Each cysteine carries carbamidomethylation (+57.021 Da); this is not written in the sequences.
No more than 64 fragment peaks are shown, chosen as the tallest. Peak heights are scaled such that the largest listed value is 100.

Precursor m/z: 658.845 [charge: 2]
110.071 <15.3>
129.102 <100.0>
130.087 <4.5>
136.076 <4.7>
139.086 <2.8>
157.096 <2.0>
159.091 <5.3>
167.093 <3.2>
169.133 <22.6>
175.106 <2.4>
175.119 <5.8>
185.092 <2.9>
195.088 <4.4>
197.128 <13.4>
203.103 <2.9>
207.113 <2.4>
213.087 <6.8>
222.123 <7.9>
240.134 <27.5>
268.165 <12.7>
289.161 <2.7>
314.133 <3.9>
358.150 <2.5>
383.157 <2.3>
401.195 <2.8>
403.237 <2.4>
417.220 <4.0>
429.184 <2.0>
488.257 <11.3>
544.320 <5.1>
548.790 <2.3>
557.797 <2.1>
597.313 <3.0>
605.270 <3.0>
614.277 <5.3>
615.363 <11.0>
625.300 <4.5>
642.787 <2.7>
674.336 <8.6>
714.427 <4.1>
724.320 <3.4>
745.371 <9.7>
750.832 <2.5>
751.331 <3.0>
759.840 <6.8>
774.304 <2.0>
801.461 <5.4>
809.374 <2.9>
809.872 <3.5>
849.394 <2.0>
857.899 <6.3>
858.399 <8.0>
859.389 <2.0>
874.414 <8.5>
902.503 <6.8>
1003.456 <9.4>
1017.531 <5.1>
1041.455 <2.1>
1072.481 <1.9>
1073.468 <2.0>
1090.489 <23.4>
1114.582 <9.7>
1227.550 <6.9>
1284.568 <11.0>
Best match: TTPDTSVAAIQGR (prob. 0.90)
Modifications: none
Formula: C54H93N17O21
Calculated mass: 1315.6732 Da
Matched intensity: 14%
Precursor neutral mass: 1315.675 Da
Annotation: [(175.12, "y1"), (544.32, "y5"), (615.36, "y6"), (714.43, "y7"), (801.46, "y8"), (902.50, "y9"), (1017.53, "y10"), (1114.58, "y11"), (557.80, "y11++"), (203.10, "b2"), (548.79, "y11-H2O++"), (185.09, "b2-H2O"), (175.11, "a2")]
Another precursor seems to contribute: EKPVAYGHSEEAWAQNR/3 at m/z 657.98, with y2 289.16, y3 417.22, y4 488.26, y5 674.34, y6 745.37, y7 874.41, y8 1003.46, y9 1090.49, y10 1227.55, y11 1284.57

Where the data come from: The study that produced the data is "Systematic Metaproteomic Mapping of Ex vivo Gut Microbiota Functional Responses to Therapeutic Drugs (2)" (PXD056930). Sample details: organism: human gut metagenome; material: feces (ex vivo cultured gut microbiota). enzyme=trypsin. Acquisition: HCD on Orbitrap Exploris 480.